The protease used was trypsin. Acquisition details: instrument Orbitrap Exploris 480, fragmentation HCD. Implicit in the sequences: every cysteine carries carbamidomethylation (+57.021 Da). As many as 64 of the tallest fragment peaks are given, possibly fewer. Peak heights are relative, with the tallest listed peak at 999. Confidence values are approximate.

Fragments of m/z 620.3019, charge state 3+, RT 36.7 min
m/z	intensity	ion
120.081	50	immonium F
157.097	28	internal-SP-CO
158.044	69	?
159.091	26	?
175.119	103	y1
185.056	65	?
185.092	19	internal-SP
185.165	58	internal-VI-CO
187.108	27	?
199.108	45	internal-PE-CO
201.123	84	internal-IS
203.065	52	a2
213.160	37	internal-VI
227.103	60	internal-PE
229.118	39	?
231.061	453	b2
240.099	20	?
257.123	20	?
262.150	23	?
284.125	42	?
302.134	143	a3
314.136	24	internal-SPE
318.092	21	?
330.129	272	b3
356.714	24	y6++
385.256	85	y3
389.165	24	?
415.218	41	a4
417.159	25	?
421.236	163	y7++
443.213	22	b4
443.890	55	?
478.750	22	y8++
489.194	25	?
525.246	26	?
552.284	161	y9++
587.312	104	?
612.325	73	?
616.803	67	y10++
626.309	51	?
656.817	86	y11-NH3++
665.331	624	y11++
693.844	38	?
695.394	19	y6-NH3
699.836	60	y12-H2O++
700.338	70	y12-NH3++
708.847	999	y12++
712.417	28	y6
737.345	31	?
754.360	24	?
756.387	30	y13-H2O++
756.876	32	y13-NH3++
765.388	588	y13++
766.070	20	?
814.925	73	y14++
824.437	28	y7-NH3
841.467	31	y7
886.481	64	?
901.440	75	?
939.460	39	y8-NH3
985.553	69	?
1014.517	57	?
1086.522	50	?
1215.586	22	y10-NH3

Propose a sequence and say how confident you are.
N[Deamidated]DVISPEFDENGRPLR 98%

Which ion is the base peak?
That's y12++ at m/z 708.847, in other words the last 12 residues (SPEFDENGRPLR), charge 2+.

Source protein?
tRNA (guanine-N(7)-)-methyltransferase (trmB, P0A8I6, Escherichia coli), residues 3 to 18.

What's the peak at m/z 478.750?
Peak at m/z 478.750, assigned y8++: the last 8 residues (DENGRPLR), charge 2+.